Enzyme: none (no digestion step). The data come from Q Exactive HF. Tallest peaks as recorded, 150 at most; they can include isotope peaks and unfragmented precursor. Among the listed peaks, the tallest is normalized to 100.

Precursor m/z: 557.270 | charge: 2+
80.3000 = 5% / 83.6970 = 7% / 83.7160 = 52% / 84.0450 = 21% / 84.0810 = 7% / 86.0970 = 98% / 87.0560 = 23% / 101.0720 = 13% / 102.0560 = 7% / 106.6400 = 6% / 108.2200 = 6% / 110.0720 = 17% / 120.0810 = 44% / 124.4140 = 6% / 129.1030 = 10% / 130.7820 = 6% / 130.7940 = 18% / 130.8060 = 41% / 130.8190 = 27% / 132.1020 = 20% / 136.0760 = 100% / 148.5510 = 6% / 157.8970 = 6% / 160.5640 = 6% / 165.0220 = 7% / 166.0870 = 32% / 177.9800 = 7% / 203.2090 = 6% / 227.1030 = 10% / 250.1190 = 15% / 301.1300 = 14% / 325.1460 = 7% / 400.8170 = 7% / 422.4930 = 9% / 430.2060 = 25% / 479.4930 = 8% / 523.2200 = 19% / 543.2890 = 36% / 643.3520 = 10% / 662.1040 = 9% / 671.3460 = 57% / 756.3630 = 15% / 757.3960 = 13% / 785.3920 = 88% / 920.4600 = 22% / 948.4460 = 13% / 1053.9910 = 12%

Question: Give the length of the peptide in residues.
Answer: Length: 9 residues.

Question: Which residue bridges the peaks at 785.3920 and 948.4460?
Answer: Between the peaks lies a gap of 163.0540, matching tyrosine (Y), for which the residue mass is 163.0633.

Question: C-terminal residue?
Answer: That is phenylalanine (F).

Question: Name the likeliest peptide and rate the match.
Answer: RGSELQNYF
Certainty: almost certain

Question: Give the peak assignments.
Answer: 84.0450: imm E-H2O; 86.0970: imm L/I; 87.0560: imm N; 101.0720: imm Q; 102.0560: imm E; 120.0810: imm F; 136.0760: imm Y; 166.0870: y1+; 430.2060: b4+; 543.2890: b5+; 643.3520: a6+; 671.3460: b6+; 757.3960: a7+; 785.3920: b7+; 920.4600: a8+; 948.4460: b8+

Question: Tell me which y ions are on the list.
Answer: y1.